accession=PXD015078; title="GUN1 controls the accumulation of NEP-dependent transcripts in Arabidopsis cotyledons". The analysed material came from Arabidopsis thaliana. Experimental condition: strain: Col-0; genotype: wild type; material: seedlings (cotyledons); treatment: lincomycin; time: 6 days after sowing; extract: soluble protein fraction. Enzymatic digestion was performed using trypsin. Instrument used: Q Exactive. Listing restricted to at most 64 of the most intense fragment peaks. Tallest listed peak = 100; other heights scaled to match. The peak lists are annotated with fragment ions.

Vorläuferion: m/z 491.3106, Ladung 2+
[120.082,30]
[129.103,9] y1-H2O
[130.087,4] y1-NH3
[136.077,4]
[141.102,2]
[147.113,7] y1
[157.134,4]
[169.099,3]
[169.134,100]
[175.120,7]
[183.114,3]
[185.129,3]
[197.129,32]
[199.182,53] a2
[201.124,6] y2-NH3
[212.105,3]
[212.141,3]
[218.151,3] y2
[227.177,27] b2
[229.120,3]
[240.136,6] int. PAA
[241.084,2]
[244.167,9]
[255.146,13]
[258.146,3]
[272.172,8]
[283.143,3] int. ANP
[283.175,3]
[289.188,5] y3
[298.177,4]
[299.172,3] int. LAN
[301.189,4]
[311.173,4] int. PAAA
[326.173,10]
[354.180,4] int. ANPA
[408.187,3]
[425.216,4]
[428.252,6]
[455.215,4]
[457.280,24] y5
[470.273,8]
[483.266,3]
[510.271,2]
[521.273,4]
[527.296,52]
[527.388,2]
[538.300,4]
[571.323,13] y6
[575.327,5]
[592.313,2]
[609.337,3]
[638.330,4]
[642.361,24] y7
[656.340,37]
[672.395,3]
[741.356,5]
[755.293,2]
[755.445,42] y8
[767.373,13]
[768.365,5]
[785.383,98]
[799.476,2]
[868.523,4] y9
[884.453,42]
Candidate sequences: {"LLLANPAAAK": "near certain"}
Modifications: none
Elemental formula: C45H80N12O12
Calculated mass: 980.6019 Da
Precursor error: +4.9 ppm
Explained intensity: 30%
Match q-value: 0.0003
Neutral mass: 980.607 Da
Order not shown by the fragments: P6-A7